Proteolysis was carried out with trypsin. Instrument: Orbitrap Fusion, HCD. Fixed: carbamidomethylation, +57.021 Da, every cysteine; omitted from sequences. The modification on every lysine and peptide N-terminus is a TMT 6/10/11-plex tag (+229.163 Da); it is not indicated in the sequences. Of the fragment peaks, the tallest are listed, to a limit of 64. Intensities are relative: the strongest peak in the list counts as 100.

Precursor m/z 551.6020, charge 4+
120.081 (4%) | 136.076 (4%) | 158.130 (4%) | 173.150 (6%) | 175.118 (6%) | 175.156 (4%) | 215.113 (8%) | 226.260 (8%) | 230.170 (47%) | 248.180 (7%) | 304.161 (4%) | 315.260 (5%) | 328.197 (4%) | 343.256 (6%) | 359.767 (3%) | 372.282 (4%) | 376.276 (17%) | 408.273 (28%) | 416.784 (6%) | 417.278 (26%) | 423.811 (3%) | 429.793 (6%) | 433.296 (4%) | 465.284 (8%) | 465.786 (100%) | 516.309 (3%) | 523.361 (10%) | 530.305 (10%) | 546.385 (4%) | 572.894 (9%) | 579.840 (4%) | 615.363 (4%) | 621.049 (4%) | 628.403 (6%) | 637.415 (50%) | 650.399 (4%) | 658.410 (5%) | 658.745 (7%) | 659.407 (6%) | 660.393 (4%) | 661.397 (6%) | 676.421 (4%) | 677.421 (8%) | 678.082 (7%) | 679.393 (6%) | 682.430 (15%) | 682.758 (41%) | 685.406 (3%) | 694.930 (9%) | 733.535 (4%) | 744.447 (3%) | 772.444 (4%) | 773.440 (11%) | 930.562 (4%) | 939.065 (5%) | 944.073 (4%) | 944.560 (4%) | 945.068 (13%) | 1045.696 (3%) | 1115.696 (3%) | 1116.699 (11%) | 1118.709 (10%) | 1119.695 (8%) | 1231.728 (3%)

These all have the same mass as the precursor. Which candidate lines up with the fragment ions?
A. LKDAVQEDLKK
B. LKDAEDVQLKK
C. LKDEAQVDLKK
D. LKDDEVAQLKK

Answer D: LKDDEVAQLKK. Matching b and y ions: 9 for A, 10 for B, 8 for C and 16 for D.

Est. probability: 99%
Fragment ions:
230.170: tag ion
315.260: a1
343.256: b1
376.276: y1
408.273: b3^2+
423.811: y3^2+
465.786: b4^2+
523.361: y5^2+
530.305: b5^2+
572.894: y6^2+
579.840: b6^2+
615.363: b7^2+
621.049: y10^3+
628.403: y7-H2O^2+
637.415: y7^2+
679.393: b8^2+
694.930: y8^2+
733.535: y2
930.562: b4